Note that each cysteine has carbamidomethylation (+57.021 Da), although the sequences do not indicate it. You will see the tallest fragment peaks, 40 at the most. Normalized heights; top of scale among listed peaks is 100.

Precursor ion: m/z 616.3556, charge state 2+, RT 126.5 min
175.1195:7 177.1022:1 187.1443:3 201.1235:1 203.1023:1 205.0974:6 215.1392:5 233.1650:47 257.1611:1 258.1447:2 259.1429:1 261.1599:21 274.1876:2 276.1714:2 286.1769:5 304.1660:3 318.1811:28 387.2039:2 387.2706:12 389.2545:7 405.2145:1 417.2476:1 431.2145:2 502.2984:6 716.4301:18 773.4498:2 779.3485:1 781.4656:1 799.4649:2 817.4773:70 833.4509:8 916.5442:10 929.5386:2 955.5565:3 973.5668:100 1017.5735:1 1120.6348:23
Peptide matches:
  TLAIPFVEVSR 0.70
Measured neutral mass: 1230.697 Da
Ions assigned:
175.1195 7 y_1
177.1022 1 ?
187.1443 3 a_2
201.1235 1 ?
203.1023 1 ?
205.0974 6 ?
215.1392 5 b_2
233.1650 47 ?
257.1611 1 ?
258.1447 2 ?
259.1429 1 ?
261.1599 21 ?
274.1876 2 ?
276.1714 2 ?
286.1769 5 b_3
304.1660 3 ?
318.1811 28 ?
387.2039 2 ?
387.2706 12 ?
389.2545 7 ?
405.2145 1 ?
417.2476 1 ?
431.2145 2 ?
502.2984 6 ?
716.4301 18 ?
773.4498 2 ?
779.3485 1 ?
781.4656 1 ?
799.4649 2 ?
817.4773 70 ?
833.4509 8 y_7
916.5442 10 ?
929.5386 2 ?
955.5565 3 ?
973.5668 100 ?
1017.5735 1 y_9
1120.6348 23 ?

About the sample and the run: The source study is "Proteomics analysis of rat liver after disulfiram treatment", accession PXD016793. Species sampled: Rattus norvegicus. Conditions of this sample: strain: Sprague-Dawley; material: liver; treatment: none (standard diet alone); dose: 0 mg/kg body weight; medium: standard diet; time: 12 weeks. The protease here was trypsin. Precursors were fragmented using HCD; instrument: Q Exactive.